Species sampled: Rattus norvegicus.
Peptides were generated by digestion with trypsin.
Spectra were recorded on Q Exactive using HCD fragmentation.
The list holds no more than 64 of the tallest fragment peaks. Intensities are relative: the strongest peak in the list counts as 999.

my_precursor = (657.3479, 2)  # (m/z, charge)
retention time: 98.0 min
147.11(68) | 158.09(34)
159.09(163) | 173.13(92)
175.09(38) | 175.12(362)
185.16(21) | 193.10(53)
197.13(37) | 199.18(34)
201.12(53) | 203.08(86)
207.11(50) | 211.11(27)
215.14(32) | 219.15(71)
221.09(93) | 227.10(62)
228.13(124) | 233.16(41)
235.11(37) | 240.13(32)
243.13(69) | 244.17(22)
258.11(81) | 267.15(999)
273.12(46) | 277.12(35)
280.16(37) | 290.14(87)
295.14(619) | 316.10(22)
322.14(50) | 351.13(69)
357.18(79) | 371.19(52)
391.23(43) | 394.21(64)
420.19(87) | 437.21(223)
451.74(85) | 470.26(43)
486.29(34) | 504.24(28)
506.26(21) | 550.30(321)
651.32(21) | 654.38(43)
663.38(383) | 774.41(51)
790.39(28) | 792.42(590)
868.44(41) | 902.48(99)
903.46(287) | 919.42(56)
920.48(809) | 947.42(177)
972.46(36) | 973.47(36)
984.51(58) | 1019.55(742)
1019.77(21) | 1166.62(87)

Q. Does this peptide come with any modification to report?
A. No modification to report.

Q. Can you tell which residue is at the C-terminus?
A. Arginine, R.

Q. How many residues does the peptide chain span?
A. Its length is 10 residues.

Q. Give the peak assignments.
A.
175.12,y1
290.14,y2
437.21,y3
550.30,y4
663.38,y5
792.42,y6
920.48,y7
1019.55,y8
1166.62,y9
295.14,b2
394.21,b3
651.32,b5
158.09,y1-NH3
273.12,y2-NH3
420.19,y3-NH3
774.41,y6-H2O
902.48,y7-H2O
903.46,y7-NH3
451.74,y7-H2O++
267.15,a2
215.14,int. EI-CO
228.13,int. VQ
243.13,int. EI
258.11,int. QE
357.18,int. VQE
371.19,int. QEI
470.26,int. VQEI

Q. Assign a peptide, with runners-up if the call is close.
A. FFVQEIIFDR
Chance of being right: 99%

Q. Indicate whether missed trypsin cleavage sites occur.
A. Count: 0.

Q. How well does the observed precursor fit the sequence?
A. Error -0.2 ppm vs. calculated m/z 657.3481.